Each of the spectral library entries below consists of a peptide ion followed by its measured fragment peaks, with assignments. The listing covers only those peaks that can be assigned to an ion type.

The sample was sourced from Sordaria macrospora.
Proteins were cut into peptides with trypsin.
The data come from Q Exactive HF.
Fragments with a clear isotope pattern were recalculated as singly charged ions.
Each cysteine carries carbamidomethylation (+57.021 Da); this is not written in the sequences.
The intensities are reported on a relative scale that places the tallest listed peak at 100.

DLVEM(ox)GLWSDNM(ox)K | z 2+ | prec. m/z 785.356
129.102	25	y1-H2O
130.086	9	y1-NH3
143.118	18	int GL-CO
147.113	16	y1
159.091	18	imm. W
171.113	10	int GL
201.124	92	a2
229.118	100	b2
328.187	20	b3
376.155	8	int VEM(ox)
408.191	16	y3
523.223	9	y4
546.256	16	y5-CH4SO
610.252	47	y5
661.287	8	b6
732.330	19	y6-CH4SO
796.331	50	y6
902.439	17	y8-CH4SO
966.437	34	y8
1049.475	19	y9-CH4SO
1113.475	14	y9
1242.520	21	y10
Reliability: 0.90

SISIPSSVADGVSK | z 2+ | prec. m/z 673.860
129.103	8	y1-H2O
130.086	2	y1-NH3
143.118	2	int VA-CO
147.112	4	y1
171.113	2	int VA
173.129	40	a2
183.113	2	b2-H2O
185.092	3	int PS
201.124	27	b2
234.144	3	y2
270.145	45	b3-H2O
288.156	25	b3
383.230	10	b4-H2O
390.235	8	y4
505.262	4	y5
557.255	4	int PSSVAD
576.300	7	y6
762.404	4	y8
849.426	6	y9
928.474	4	y10-H2O
946.485	100	y10
1146.601	13	y12
1259.684	5	y13
Reliability: 0.99

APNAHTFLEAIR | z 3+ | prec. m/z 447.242
102.056	5	imm. E
110.072	32	imm. H
120.081	65	imm. F
141.102	31	a2
158.093	14	y1-NH3
169.097	9	b2
175.119	51	y1
209.104	14	int AH
212.104	20	int PN
239.114	12	int HT
283.139	19	b3
288.204	13	y2
323.146	9	int NAH
359.240	53	y3
420.199	21	int PNAH
423.566	17	y11+++
470.272	5	y4-H2O
488.282	97	y4
491.238	8	b5
521.246	10	int PNAHT
529.292	8	y9++
601.367	100	y5
625.839	10	y11-H2O++
626.327	9	y11-NH3++
668.313	14	int PNAHTF
748.436	67	y6
849.482	70	y7
968.531	56	y8-H2O
986.540	16	y8
1039.569	17	y9-H2O
1153.609	34	y10-H2O
1171.623	39	y10
1250.667	42	y11-H2O
1268.676	36	y11
Reliability: 0.99

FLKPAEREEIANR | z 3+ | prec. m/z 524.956
120.081	10	imm. F
175.119	3	y1
233.165	9	a2
242.186	2	int LK
261.160	1	b2
473.283	1	y4
887.468	2	y7
1087.554	4	y9
1167.574	7	y10-NH3
1184.602	100	y10
1295.675	7	y11-NH3
1312.696	43	y11
1425.783	10	y12
Reliability: 0.99

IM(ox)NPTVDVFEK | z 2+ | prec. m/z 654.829
102.056	7	imm. E
120.081	46	imm. F
129.102	22	y1-H2O
130.087	10	y1-NH3
147.113	23	y1
171.113	4	int PT-CO
173.129	3	int TV-CO
197.128	20	b2-CH4SO
199.107	3	int PT
201.123	3	int TV
212.103	7	int NP
258.145	8	y2-H2O
261.127	40	b2
262.086	19	int M(ox)N
276.155	15	y2
311.170	13	b3-CH4SO
375.170	14	b3
413.206	13	int PTVD
423.227	18	y3
522.295	18	y4
622.832	8	parent-CH4SO++
637.318	20	y5
736.385	9	y6
837.432	11	y7
934.490	100	y8
1030.517	4	y9-H2O
1031.503	3	y9-NH3
1048.533	73	y9
Reliability: 0.99

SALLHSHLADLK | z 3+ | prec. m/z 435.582
110.072	37	imm. H
129.102	78	y1-H2O
130.087	32	y1-NH3
131.082	100	a2
147.113	49	y1
157.134	8	int AL-CO
159.077	37	b2
185.129	10	int AL
199.181	27	int LL-CO
223.156	5	int LH-CO
225.098	19	int HS
227.176	5	int LL
242.187	9	y2-H2O
251.150	22	int LH
254.150	4	b3-H2O
260.197	97	y2
272.160	11	b3
300.156	4	int LAD
338.181	13	int LHS
364.235	13	int LLH
375.224	4	y3
437.215	10	int HLAD
446.258	12	y4
475.239	4	int LHSH
508.292	3	y9-H2O++
514.265	3	b10-H2O++
559.346	11	y5
696.404	11	y6
746.394	4	b7
783.435	34	y7
902.483	18	y8-H2O
920.495	69	y8
1033.580	24	y9
1146.663	16	y10
Reliability: 0.99